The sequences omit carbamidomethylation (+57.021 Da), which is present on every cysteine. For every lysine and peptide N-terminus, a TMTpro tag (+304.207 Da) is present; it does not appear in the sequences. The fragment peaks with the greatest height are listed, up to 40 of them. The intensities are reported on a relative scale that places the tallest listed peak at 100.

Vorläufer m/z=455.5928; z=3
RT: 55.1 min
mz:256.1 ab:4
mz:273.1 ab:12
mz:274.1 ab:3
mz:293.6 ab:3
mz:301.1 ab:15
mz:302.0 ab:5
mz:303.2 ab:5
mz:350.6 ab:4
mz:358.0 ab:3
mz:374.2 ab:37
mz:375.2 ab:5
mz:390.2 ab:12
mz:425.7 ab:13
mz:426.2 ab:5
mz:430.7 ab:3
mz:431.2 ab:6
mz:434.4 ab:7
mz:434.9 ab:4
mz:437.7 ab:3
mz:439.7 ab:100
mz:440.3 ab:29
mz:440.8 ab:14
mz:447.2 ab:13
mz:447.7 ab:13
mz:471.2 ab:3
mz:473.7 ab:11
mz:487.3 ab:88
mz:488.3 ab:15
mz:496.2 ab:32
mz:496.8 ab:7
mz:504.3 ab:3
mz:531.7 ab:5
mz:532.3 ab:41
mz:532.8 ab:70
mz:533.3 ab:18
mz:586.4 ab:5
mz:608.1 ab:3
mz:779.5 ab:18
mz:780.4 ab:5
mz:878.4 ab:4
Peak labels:
303.2  y2+
374.2  y3+
487.3  y4+
586.4  y5+
779.5  b5+
390.2  b5++
878.4  b6+
439.7  b6++
496.2  b7++
532.3  b8++
375.2  y3+ isotope
488.3  y4+ isotope
780.4  b5+ isotope
Candidate sequences:
* ATMGNVIAQR (0.99)
Modified residues: only the fixed ones
Elemental formula: C51[13C]7H102N16[15N]2O17S
Monoisotopic mass: 1363.7567 Da
Precursor mass error: -0.1 ppm
Backbone bonds with an ion: 4 of 9
Protein: Proteasome subunit beta (prcB, A0ABY3WNF0)
Observed mass: 1363.757 Da

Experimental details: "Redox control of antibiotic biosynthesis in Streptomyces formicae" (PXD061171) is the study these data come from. The sample material stems from Streptomyces formicae. Recorded for this sample: material: whole-cell biomass; medium: SFM agar; time: 5 days growth. Proteolysis was carried out with trypsin. Measured on Orbitrap Eclipse (CID). Fragment m/z values are accurate only to about 0.5.